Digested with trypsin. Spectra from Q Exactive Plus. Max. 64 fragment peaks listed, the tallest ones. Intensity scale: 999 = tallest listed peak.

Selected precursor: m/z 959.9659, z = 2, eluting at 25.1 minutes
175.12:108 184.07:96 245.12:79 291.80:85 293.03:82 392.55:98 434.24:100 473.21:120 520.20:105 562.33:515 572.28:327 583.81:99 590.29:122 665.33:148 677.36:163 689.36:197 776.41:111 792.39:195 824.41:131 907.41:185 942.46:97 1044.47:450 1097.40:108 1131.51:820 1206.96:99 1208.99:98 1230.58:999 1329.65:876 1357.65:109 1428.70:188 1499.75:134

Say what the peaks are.
y1	175.12
b3-H2O	184.07
y4	434.24
b6-H2O	473.21
y5	562.33
b7-H2O	572.28
b7	590.29
y12^2	665.33
y6	677.36
b8	689.36
y7	792.39
y8	907.41
y9	1044.47
y10	1131.51
y11	1230.58
y12	1329.65
y13	1428.70
y14	1499.75

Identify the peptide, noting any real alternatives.
GSGAFAVVVSHDDDKGTTR (firm, 99%)